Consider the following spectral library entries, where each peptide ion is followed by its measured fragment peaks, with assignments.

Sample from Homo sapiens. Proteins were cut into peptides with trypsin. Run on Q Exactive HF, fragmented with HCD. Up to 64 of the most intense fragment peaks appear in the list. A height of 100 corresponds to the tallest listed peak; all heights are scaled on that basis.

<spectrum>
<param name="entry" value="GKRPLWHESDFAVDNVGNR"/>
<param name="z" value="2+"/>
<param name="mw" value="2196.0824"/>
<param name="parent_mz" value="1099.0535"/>
<mz>175.119 186.076 186.123 204.086 204.134 231.112 272.171 329.152 342.223 431.263 445.246 521.203 542.265 559.209 559.294 634.287 649.424 754.415 773.391 820.403 859.443 864.440 876.927 910.153 926.685 928.439 928.925 957.495 991.492 1004.533 1006.495 1014.332 1034.551 1049.584 1064.542 1069.535 1070.021 1081.567 1082.032 1082.536 1090.046 1090.537 1101.036 1193.547 1206.595 1229.418 1316.630 1317.641 1322.604 1425.719 1460.657 1468.645 1638.805 1639.796 1833.735 1855.871 2023.974</mz>
<h>20 3 4 7 3 6 3 4 18 3 4 4 5 5 100 5 4 4 4 6 4 4 5 4 5 6 5 5 53 15 6 5 12 5 5 16 11 13 14 31 33 68 12 19 51 5 13 14 6 5 11 13 43 48 7 19 6</h>
<ann>"y1" "" "b2" "" "" "" "" "y3-NH3" "b3" "" "y4" "" "y5-NH3" "" "y5" "" "" "" "y7" "" "" "" "b15²⁺" "" "" "y16²⁺" "" "" "y9" "b8" "y17²⁺" "" "" "" "" "" "" "" "" "" "parent-H2O²⁺" "parent-NH3²⁺" "" "y11" "b10" "" "" "" "y12" "" "" "" "b14" "b14+i" "" "y16" ""</ann>
</spectrum>
Probability correct: 99%